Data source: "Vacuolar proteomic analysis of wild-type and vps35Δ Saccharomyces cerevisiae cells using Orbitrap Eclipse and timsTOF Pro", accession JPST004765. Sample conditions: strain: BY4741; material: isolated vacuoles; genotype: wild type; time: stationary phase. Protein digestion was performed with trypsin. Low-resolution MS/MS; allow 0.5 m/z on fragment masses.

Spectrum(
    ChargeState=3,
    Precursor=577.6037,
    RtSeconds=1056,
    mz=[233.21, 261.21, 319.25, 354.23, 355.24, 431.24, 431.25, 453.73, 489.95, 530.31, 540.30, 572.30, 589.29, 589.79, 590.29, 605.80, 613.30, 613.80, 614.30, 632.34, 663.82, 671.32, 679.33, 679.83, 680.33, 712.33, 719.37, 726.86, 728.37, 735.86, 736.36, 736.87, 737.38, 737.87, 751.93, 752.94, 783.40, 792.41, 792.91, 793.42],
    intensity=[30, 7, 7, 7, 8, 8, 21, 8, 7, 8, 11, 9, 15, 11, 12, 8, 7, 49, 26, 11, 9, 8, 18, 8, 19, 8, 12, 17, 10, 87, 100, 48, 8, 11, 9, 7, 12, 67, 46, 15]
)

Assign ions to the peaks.
y3: 431.25
y4: 530.31
y11^2+: 613.80
y12^2+: 679.33
y13^2+: 735.86
y14^2+: 792.41
b2: 261.21
b13^2+: 719.37
a2: 233.21

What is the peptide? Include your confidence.
FLLMHGTGDDNVHFQ
Reliability: 0.99
Runners-up: nothing close